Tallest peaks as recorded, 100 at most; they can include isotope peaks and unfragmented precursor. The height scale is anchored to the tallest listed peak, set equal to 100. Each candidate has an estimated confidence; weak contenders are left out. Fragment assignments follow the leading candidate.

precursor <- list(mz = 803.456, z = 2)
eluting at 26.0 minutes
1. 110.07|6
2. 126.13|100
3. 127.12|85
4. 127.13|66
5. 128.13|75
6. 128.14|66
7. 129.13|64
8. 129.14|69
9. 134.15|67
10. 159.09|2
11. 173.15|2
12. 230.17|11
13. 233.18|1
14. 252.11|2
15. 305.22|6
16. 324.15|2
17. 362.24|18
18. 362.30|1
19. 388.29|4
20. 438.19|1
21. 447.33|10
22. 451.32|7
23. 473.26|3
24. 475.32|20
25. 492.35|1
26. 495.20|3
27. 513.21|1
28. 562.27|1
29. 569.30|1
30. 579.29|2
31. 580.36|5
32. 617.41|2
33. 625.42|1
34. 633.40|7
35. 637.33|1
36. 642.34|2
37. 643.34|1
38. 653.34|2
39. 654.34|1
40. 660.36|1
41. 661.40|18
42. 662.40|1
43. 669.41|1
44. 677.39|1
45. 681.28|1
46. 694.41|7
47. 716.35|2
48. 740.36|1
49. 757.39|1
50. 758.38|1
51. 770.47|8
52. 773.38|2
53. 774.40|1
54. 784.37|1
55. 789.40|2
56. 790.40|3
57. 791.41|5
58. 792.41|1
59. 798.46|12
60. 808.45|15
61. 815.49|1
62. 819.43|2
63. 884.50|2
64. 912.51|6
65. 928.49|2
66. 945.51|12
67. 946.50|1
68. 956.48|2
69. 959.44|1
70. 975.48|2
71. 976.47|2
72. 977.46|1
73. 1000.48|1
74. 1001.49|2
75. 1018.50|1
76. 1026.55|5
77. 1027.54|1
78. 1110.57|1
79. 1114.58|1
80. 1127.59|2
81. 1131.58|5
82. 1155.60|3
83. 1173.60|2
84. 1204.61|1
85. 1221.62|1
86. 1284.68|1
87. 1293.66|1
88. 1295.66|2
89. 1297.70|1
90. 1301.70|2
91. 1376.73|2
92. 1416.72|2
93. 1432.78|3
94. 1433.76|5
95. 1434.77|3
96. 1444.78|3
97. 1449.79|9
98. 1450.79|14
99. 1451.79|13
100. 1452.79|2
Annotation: 110.07 (imm H), 126.13 (reporter ion), 127.12 (reporter ion), 127.13 (reporter ion), 128.13 (reporter ion), 128.14 (reporter ion), 129.13 (reporter ion), 129.14 (reporter ion), 134.15 (reporter ion), 159.09 (imm W), 252.11 (internal HN), 305.22 (tag ion), 324.15 (internal WH), 362.24 (b1), 438.19 (internal WHN), 447.33 (a2), 451.32 (y1), 473.26 (y5++), 475.32 (b2), 495.20 (internal HNNE), 569.30 (b7-H2O++), 580.36 (y2), 633.40 (a3), 661.40 (b3), 662.40 (b3 isotope), 677.39 (y3-NH3), 694.41 (y3), 770.47 (a4), 798.46 (b4), 808.45 (y4), 912.51 (b5), 928.49 (y5-NH3), 945.51 (y5), 1026.55 (b6), 1127.59 (a7), 1155.60 (b7)
Interpretation: (+304.21)-GIWHNNEK(+304.21)
Match confidence: very strong
Calculated mass: 1604.8920 Da | Cleavages seen: 7 of 7 | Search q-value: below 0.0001 | Source protein: Creatine kinase U-type, mitochondrial (Ckmt1, P30275) | Protein's organism: Mus musculus

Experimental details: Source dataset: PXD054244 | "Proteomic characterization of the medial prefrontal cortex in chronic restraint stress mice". The sample is from Mus musculus. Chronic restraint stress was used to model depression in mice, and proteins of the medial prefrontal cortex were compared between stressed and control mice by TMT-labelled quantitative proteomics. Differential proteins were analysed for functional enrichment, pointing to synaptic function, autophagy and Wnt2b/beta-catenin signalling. Conditions of this sample: material: medial prefrontal cortex. Digestion of the proteins employed trypsin. The instrument used was Orbitrap Fusion Lumos.